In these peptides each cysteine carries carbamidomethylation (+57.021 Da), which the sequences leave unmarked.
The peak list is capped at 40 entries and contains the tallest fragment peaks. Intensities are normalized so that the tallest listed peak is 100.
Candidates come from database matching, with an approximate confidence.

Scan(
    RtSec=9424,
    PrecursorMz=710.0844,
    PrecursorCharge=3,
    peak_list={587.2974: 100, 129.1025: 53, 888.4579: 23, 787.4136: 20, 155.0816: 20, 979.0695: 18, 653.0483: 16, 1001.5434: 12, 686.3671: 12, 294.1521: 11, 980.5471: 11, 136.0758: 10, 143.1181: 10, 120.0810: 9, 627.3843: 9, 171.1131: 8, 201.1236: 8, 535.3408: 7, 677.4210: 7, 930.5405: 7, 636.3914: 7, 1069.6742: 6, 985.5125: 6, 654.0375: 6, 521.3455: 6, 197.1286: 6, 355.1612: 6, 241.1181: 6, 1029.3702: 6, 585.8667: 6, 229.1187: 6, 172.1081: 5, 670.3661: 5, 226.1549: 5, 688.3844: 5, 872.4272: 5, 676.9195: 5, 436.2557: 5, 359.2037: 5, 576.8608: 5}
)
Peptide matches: {"[Carbamyl]-KPPLQPKPVVLTTVPMPSR": 0.90}
Elemental formula: C97H166N26O25S
Matched intensity: 54%
Bonds covered: 8 of 18
Organism: Homo sapiens
Precursor neutral mass: 2127.231 Da
Stretches of unproven order: P3-V10, P15-M16, P17-R19
Peak annotations:
587.2974	y(5)
888.4579	y(8)
787.4136	y(7)
979.0695	y(18)++
653.0483	y(18)+++
1001.5434	y(9)
686.3671	y(6)
294.1521	y(5)++
201.1236	internal-TV
930.5405	y(17)++
521.3455	internal-PKPVV
197.1286	internal-PV
172.1081	b(1)
226.1549	internal-PK
436.2557	internal-PPLQ
359.2037	y(3)

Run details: The biological material was derived from Homo sapiens. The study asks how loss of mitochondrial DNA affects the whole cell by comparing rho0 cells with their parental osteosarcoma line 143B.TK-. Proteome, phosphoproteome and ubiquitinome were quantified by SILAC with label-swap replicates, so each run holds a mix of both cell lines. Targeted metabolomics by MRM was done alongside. Recorded for this sample: material: cells; strain: 143B.TK- and its rho0 derivative (mixed); method: SILAC labelling, Q Exactive; silac mix: rho0 cells versus parental 143B.TK- cells. The sample was digested using trypsin. The fragmentation method was HCD.